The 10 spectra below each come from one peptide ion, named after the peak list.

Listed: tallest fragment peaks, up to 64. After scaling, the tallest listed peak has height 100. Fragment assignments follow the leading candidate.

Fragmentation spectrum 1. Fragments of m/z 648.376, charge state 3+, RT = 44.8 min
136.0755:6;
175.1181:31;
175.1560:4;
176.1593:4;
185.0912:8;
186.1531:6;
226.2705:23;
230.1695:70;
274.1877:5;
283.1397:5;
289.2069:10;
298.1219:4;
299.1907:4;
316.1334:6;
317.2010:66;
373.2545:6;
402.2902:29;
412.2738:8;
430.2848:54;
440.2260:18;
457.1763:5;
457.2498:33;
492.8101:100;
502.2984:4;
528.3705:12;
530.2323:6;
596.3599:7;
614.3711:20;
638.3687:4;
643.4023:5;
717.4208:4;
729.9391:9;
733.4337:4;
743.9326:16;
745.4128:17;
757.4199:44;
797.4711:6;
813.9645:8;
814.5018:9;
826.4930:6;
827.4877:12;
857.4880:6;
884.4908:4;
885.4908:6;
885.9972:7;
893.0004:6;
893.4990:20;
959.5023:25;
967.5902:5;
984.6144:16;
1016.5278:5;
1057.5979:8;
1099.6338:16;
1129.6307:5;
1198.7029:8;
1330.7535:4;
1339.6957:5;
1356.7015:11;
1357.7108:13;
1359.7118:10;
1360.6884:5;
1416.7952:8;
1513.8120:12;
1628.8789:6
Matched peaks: 175.1181 -> y1+ +R | 457.2498 -> y4+ +PGQ | 814.5018 -> y5+ +K(tmt) | 984.6144 -> y7+ +GL | 492.8101 -> y7++ | 1099.6338 -> y8+ +D | 1198.7029 -> y9+ +V | 1416.7952 -> y11+ +SM | 1513.8120 -> y12+ +P | 757.4199 -> y12++ | 813.9645 -> y13++ +I | 317.2010 -> b1+ +(tmt)-S | 430.2848 -> b2+ +I | 614.3711 -> b4+ +PS | 745.4128 -> b5+ +M | 959.5023 -> b7+ +VD | 1016.5278 -> b8+ +G | 743.9326 -> b10++ +LK(tmt) | 440.2260 -> y4-NH3+ | 797.4711 -> y5-NH3+ | 967.5902 -> y7-NH3+ | 412.2738 -> b2-H2O+ | 596.3599 -> b4-H2O+ | 289.2069 -> a1+ | 402.2902 -> a2+ | 185.0912 -> internal PS | 283.1397 -> internal PGQ | 298.1219 -> internal PSM-H2O | 316.1334 -> internal PSM | 528.3705 -> internal GLK(tmt) | 230.1695 -> tag ion
Peptide call: (tmt)-SIPSMVDGLK(tmt)PGQR
Chance of being right: 99%
Intensity explained: 74%
Observed mass: 1942.106 Da

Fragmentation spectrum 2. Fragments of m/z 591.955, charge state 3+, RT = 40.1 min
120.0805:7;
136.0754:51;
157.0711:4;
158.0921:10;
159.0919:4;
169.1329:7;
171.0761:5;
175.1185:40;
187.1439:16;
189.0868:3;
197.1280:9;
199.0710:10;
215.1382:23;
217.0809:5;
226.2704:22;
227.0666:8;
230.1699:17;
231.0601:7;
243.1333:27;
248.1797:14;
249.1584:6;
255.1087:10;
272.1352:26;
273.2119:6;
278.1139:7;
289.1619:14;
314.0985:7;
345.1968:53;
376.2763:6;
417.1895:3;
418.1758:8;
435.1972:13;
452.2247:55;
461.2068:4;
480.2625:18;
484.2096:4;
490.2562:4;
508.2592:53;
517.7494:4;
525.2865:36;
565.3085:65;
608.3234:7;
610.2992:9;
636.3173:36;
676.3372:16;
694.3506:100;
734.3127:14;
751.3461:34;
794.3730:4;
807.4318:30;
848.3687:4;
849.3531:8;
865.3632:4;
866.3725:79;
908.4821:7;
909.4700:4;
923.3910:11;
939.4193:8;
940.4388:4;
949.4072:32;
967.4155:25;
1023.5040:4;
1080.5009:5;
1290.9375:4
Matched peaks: 175.1185 -> y1+ +R | 289.1619 -> y2+ +N | 452.2247 -> y3+ +Y | 565.3085 -> y4+ +L | 694.3506 -> y5+ +E | 807.4318 -> y6+ +L | 908.4821 -> y7+ +T | 1023.5040 -> y8+ +D | 345.1968 -> b1+ +(tmt)-D | 508.2592 -> b2+ +Y | 636.3173 -> b3+ +Q | 751.3461 -> b4+ +D | 866.3725 -> b5+ +D | 967.4155 -> b6+ +T | 1080.5009 -> b7+ +L | 158.0921 -> y1-NH3+ | 272.1352 -> y2-NH3+ | 435.1972 -> y3-NH3+ | 676.3372 -> y5-H2O+ | 734.3127 -> b4-NH3+ | 848.3687 -> b5-H2O+ | 849.3531 -> b5-NH3+ | 949.4072 -> b6-H2O+ | 480.2625 -> a2+ | 608.3234 -> a3+ | 939.4193 -> a6+ | 187.1439 -> internal TL-CO | 189.0868 -> internal DT-CO | 197.1280 -> internal TL-H2O | 199.0710 -> internal DT-H2O | 215.1382 -> internal TL | 217.0809 -> internal DT | 231.0601 -> internal DD | 243.1333 -> internal LE | 278.1139 -> internal YN | 136.0754 -> imm Y | 230.1699 -> tag ion
Peptide call: (tmt)-DYQDDTLELYNR
Chance of being right: 99%
Intensity explained: 82%
Observed mass: 1772.843 Da

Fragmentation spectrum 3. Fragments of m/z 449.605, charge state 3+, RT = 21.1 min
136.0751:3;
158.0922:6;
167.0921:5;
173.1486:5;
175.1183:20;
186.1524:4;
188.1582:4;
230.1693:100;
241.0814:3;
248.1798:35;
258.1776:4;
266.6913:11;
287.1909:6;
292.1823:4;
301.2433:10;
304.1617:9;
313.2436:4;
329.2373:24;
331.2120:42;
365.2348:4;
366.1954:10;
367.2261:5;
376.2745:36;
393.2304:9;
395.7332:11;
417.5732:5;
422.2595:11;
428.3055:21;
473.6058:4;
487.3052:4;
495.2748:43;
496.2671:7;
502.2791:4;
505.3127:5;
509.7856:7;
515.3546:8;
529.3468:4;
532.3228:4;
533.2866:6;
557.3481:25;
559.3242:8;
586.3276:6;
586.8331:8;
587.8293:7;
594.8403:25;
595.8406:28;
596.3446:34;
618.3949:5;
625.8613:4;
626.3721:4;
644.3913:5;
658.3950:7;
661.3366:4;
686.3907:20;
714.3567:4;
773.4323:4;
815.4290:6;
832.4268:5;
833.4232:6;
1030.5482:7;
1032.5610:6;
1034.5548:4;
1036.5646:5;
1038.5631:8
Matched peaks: 376.2745 -> y1+ +K(tmt) | 266.6913 -> y2++ +R | 331.2120 -> y3++ +E | 395.7332 -> y4++ +E | 509.7856 -> y6++ +VE | 329.2373 -> b1+ +(tmt)-V | 428.3055 -> b2+ +V | 557.3481 -> b3+ +E | 686.3907 -> b4+ +E | 815.4290 -> b5+ +E | 258.1776 -> y2-NH3++ | 644.3913 -> y3-NH3+ | 773.4323 -> y4-NH3+ | 301.2433 -> a1+ | 658.3950 -> a4+ | 230.1693 -> tag ion
Peptide call: (tmt)-VVEEERK(tmt)
Chance of being right: 99%
Intensity explained: 44%
Observed mass: 1345.793 Da

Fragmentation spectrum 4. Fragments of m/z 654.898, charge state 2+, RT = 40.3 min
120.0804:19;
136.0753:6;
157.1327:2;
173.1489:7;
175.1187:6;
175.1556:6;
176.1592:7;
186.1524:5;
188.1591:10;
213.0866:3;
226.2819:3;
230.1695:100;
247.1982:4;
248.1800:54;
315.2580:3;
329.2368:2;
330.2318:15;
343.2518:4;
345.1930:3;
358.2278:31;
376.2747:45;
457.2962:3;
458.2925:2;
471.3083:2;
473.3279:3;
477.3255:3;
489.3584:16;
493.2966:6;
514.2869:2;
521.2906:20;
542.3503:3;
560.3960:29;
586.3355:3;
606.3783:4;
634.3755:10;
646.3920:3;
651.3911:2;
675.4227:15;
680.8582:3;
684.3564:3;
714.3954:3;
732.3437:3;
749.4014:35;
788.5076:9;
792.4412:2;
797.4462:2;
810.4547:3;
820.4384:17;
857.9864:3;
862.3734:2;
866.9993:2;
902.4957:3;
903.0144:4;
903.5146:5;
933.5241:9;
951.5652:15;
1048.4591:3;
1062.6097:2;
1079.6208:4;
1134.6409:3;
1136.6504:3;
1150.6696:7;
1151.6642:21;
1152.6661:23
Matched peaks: 376.2747 -> y1+ +K(tmt) | 489.3584 -> y2+ +L | 560.3960 -> y3+ +A | 675.4227 -> y4+ +D | 788.5076 -> y5+ +L | 951.5652 -> y6+ +Y | 358.2278 -> b1+ +(tmt)-Q | 521.2906 -> b2+ +Y | 634.3755 -> b3+ +L | 749.4014 -> b4+ +D | 820.4384 -> b5+ +A | 933.5241 -> b6+ +L | 330.2318 -> a1+ | 493.2966 -> a2+ | 606.3783 -> a3+ | 792.4412 -> a5+ | 136.0753 -> imm Y | 230.1695 -> tag ion
Peptide call: (tmt)-QYLDALK(tmt)
Chance of being right: 99%
Intensity explained: 59%
Observed mass: 1307.781 Da

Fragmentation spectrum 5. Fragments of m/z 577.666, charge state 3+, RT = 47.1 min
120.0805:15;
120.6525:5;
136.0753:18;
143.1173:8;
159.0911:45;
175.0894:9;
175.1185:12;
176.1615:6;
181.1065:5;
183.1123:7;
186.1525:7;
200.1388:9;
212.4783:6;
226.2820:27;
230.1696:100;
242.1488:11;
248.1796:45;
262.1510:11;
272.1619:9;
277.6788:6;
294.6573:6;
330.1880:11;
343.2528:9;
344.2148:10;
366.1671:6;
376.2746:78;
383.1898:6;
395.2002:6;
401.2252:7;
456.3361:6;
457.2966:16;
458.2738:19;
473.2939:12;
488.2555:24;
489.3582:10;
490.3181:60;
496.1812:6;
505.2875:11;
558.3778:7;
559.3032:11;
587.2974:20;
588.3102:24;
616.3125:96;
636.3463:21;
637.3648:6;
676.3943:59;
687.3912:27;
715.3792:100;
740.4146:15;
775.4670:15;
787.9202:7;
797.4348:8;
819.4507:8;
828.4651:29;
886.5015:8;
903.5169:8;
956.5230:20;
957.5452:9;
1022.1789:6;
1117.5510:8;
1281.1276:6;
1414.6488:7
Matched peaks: 376.2746 -> y1+ +K(tmt) | 490.3181 -> y2+ +N | 676.3943 -> y3+ +W | 775.4670 -> y4+ +V | 903.5169 -> y5+ +Q | 488.2555 -> b2+ +(tmt)-EE | 616.3125 -> b3+ +Q | 715.3792 -> b4+ +V | 828.4651 -> b5+ +I | 956.5230 -> b6+ +Q | 473.2939 -> y2-NH3+ | 330.1880 -> y3-NH3++ | 886.5015 -> y5-NH3+ | 588.3102 -> a3+ | 242.1488 -> internal IQ | 159.0911 -> imm W | 230.1696 -> tag ion
Peptide call: (tmt)-EEQVIQVWNK(tmt)
Chance of being right: 99%
Intensity explained: 59%
Observed mass: 1729.976 Da

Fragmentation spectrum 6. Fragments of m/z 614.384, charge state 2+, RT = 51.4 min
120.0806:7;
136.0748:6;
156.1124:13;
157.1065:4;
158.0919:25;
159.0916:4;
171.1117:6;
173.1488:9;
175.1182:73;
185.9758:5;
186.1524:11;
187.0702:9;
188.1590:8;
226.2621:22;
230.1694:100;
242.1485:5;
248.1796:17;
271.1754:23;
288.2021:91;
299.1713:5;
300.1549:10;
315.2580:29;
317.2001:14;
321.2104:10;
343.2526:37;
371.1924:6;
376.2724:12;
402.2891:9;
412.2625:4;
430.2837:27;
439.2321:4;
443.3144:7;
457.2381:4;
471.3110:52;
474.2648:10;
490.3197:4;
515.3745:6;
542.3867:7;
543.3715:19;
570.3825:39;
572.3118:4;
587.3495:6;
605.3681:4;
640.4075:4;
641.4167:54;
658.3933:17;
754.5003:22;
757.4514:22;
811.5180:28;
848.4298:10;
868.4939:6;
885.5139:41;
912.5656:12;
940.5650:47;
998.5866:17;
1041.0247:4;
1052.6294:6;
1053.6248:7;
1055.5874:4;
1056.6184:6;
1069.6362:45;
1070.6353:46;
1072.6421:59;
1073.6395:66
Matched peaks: 175.1182 -> y1+ +R | 288.2021 -> y2+ +L | 474.2648 -> y4+ +GE | 587.3495 -> y5+ +L | 658.3933 -> y6+ +A | 757.4514 -> y7+ +V | 885.5139 -> y8+ +Q | 343.2526 -> b1+ +(tmt)-L | 471.3110 -> b2+ +Q | 570.3825 -> b3+ +V | 641.4167 -> b4+ +A | 754.5003 -> b5+ +L | 811.5180 -> b6+ +G | 940.5650 -> b7+ +E | 157.1065 -> y1-H2O+ | 158.0919 -> y1-NH3+ | 271.1754 -> y2-NH3+ | 457.2381 -> y4-NH3+ | 868.4939 -> y8-NH3+ | 315.2580 -> a1+ | 443.3144 -> a2+ | 542.3867 -> a3+ | 912.5656 -> a7+ | 171.1117 -> internal VA | 187.0702 -> internal GE | 242.1485 -> internal ALG | 299.1713 -> internal QVA | 300.1549 -> internal LGE | 371.1924 -> internal ALGE | 230.1694 -> tag ion
Peptide call: (tmt)-LQVALGELR
Chance of being right: 99%
Intensity explained: 62%
Observed mass: 1226.753 Da

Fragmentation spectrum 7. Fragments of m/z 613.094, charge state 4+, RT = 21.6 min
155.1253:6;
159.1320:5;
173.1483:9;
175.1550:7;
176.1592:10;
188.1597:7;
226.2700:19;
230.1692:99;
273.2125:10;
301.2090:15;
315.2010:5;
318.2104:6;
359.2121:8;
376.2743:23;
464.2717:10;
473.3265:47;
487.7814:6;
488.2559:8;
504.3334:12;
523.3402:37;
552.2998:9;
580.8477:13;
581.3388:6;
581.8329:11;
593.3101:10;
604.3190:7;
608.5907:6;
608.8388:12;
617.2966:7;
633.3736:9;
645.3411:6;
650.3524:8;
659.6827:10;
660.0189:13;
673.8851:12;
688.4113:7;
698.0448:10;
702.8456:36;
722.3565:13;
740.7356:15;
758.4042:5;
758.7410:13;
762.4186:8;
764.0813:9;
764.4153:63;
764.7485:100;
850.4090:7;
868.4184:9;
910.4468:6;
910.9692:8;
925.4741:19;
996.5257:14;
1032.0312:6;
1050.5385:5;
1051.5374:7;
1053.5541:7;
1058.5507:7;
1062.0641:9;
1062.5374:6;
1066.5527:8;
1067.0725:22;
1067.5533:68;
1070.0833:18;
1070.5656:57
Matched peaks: 376.2743 -> y1+ +K(tmt) | 473.3265 -> y2+ +P | 688.4113 -> y4+ +SQ | 523.3402 -> y5++ +K(tmt) | 580.8477 -> y6++ +D | 673.8851 -> y8++ +GE | 359.2121 -> b1+ +(tmt)-E | 488.2559 -> b2+ +E | 617.2966 -> b3+ +E | 487.7814 -> b4++ +K(tmt) | 552.2998 -> b5++ +E | 702.8456 -> b8++ +GED | 659.6827 -> b11+++ +K(tmt)SQ | 608.5907 -> parent-H2O++++ | 608.8388 -> parent-NH3++++ | 230.1692 -> tag ion | 660.0189 -> b11+++ M+1
Peptide call: (tmt)-EEEK(tmt)EGEDK(tmt)SQPK(tmt)
Chance of being right: 99%
Intensity explained: 34%
Observed mass: 2448.347 Da

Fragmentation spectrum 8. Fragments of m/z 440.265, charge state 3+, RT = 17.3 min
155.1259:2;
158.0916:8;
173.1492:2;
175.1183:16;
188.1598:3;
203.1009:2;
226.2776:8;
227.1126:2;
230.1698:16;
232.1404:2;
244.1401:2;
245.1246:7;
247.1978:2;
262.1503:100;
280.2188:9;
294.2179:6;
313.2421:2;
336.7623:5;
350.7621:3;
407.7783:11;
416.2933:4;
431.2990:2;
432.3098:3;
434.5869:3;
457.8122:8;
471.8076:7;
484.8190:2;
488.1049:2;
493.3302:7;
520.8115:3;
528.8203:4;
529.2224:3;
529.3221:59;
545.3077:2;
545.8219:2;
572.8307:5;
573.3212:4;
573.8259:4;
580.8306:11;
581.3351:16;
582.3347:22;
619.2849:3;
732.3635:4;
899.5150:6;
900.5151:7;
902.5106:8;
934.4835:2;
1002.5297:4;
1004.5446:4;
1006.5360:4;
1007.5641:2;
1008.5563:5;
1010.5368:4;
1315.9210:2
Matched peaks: 175.1183 -> y1+ +R | 262.1503 -> y2+ +S | 732.3635 -> y6+ | 294.2179 -> b1++ +(tmt)-K(tmt) | 407.7783 -> b3++ +NI | 471.8076 -> b4++ +Q | 529.3221 -> b5++ +D | 572.8307 -> b6++ +S | 158.0916 -> y1-NH3+ | 244.1401 -> y2-H2O+ | 245.1246 -> y2-NH3+ | 520.8115 -> b5-NH3++ | 434.5869 -> parent-NH3+++ | 230.1698 -> tag ion
Peptide call: (tmt)-K(tmt)NIQDSR
Chance of being right: 95%
Intensity explained: 57%
Observed mass: 1317.773 Da

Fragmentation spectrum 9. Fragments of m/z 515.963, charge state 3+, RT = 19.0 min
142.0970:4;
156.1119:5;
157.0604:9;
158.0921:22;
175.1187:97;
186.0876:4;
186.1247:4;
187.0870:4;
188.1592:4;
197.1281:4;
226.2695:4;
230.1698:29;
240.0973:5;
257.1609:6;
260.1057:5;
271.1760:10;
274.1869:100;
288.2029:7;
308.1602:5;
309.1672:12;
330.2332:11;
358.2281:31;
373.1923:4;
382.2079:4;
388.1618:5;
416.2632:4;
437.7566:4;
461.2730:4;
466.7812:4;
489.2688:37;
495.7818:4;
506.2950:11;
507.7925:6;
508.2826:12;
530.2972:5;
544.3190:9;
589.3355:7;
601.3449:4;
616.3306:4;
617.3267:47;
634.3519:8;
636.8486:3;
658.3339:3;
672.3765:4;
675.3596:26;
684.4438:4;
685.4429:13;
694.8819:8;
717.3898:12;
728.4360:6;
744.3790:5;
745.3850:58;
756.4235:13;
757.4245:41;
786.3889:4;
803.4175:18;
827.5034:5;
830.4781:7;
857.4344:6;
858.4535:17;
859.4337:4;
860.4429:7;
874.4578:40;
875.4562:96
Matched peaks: 175.1187 -> y1+ +R | 274.1869 -> y2+ +V | 544.3190 -> y5+ +GVN | 672.3765 -> y6+ +Q | 601.3449 -> y9++ +GK(tmt)D | 437.7566 -> b4++ | 530.2972 -> b6++ +QG | 636.8486 -> b8++ +VN | 158.0921 -> y1-NH3+ | 257.1609 -> y2-NH3+ | 230.1698 -> tag ion
Peptide call: (tmt)-DGK(tmt)DQGVNVR
Chance of being right: 98%
Intensity explained: 29%
Observed mass: 1544.867 Da

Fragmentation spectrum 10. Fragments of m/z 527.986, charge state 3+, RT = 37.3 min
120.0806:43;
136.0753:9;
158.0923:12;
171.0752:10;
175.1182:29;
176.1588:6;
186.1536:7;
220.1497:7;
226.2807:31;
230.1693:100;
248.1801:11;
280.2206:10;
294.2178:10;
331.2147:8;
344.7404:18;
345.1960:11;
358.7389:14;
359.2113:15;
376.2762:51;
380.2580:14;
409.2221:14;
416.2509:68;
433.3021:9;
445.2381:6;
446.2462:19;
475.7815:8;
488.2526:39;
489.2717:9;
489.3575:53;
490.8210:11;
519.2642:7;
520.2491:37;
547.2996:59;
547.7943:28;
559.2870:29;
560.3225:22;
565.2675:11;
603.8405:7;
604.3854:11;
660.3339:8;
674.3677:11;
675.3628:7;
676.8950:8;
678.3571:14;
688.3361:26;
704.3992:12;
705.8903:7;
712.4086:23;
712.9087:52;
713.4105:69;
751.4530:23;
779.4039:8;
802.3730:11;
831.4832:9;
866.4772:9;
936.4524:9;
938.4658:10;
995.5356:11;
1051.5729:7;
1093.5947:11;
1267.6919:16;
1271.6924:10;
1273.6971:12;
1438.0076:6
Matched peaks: 376.2762 -> y1+ +K(tmt) | 489.3575 -> y2+ +L | 604.3854 -> y3+ +D | 751.4530 -> y4+ +F | 866.4772 -> y5+ +D | 995.5356 -> y6+ +E | 294.2178 -> b1++ +(tmt)-K(tmt) | 358.7389 -> b2++ +E | 831.4832 -> b3+ +D | 416.2509 -> b3++ | 1093.5947 -> b5+ +FD | 547.2996 -> b5++ | 603.8405 -> b6++ +L | 120.0806 -> imm F | 230.1693 -> tag ion
Peptide call: (tmt)-K(tmt)EDFDLK(tmt)
Chance of being right: 99%
Intensity explained: 38%
Observed mass: 1580.936 Da

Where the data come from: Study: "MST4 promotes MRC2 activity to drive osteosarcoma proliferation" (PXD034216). Biological source: Homo sapiens. Sample details: strain: SaOS-2; material: osteosarcoma cells; tmt mix: MST4 overexpression and empty vector control, three replicates each. Digestion enzyme: trypsin. Mass spectrometer: Orbitrap Fusion. Fragmentation method: HCD.